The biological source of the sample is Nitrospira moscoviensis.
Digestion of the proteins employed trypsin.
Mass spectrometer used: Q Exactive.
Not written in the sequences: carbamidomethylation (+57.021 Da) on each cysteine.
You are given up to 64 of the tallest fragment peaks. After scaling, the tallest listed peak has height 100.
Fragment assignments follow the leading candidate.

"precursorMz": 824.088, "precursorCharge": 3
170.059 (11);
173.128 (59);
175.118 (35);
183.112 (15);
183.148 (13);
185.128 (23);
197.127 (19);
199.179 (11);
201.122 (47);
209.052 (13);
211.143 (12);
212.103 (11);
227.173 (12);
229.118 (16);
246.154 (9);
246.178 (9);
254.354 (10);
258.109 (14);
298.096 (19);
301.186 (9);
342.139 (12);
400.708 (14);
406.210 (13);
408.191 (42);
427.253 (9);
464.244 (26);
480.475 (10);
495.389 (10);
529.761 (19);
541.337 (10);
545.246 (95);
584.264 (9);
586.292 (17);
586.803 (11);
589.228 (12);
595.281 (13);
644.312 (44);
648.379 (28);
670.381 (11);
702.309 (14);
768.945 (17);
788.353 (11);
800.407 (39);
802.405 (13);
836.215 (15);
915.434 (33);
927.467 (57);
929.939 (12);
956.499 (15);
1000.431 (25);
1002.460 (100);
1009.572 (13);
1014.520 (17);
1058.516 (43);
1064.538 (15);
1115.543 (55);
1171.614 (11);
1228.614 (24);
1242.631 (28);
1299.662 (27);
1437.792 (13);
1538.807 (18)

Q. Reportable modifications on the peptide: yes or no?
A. None to report.

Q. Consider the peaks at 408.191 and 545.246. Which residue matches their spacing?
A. A residue mass of 137.059, that of histidine (H), matches the observed gap of 137.055.

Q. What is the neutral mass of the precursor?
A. 2469.242 Da. Working: subtract the proton mass 1.00728 from the m/z, then multiply by 3.

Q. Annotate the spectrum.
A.
| m/z | ion |
|---|---|
| 408.19 | y3+ +CTK |
| 545.25 | y4+ +H |
| 644.31 | y5+ +V |
| 800.41 | y7+ +GV |
| 400.71 | y7++ |
| 915.43 | y8+ +D |
| 1002.46 | y9+ +S |
| 1115.54 | y10+ +L |
| 1228.61 | y11+ +L |
| 1299.66 | y12+ +A |
| 229.12 | b2+ +LD |
| 541.34 | b5+ +LKA |
| 670.38 | b6+ +E |
| 927.47 | b8+ +QE |
| 464.24 | b8++ |
| 1058.52 | b9+ +M |
| 529.76 | b9++ |
| 1171.61 | b10+ +L |
| 1242.63 | b11+ +A |
| 1538.81 | b14-NH3+ |
| 201.12 | a2+ |
| 185.13 | int LA |
| 199.18 | int LL-CO |
| 227.17 | int LL |
| 258.11 | int EQ |
| 298.10 | int HC |

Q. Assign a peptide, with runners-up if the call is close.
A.
- LDLKAEQEMLALLSDGVVHCTK | 99%